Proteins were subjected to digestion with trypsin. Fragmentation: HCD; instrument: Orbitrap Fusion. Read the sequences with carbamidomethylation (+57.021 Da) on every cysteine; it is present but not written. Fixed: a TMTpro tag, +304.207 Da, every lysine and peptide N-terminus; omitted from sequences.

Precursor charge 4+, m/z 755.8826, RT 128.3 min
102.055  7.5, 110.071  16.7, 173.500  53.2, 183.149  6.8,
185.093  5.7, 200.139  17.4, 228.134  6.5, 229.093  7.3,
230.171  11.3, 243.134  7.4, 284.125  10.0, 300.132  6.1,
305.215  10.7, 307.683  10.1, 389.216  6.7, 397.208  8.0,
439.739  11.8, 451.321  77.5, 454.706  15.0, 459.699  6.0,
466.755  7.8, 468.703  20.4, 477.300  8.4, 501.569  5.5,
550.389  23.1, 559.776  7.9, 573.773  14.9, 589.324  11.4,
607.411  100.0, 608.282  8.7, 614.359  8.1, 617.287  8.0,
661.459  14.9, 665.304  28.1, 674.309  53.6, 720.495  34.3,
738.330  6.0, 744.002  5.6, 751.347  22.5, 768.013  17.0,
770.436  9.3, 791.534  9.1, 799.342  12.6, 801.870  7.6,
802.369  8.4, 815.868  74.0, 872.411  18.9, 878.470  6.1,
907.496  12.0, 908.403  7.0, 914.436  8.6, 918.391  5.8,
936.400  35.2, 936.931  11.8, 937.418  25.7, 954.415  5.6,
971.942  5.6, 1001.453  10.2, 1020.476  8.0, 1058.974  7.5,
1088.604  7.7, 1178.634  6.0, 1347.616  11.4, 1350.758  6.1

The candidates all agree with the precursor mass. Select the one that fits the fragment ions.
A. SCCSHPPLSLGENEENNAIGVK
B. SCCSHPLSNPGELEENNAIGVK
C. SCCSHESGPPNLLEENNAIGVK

B

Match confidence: 0.99
Fragment assignments: imm(E) 102.055, imm(H) 110.071, internal NN 229.093, internal EL 243.134, internal PGE 284.125, internal NNA 300.132, intact tag 305.215, internal PGEL 397.208, y1 451.321, b5-H2O 2+ 459.699, b5 2+ 468.703, y2 550.389, b7 2+ 573.773, y3 607.411, b8-H2O 2+ 608.282, b8 2+ 617.287, b9-H2O 2+ 665.304, b9 2+ 674.309, y4 720.495, b11 2+ 751.347, y5 791.534, b4 799.342, b12 2+ 815.868, b13 2+ 872.411, a5 908.403, b5-H2O 918.391, b5 936.400, b14 2+ 936.931, b15 2+ 1001.453, b9 1347.616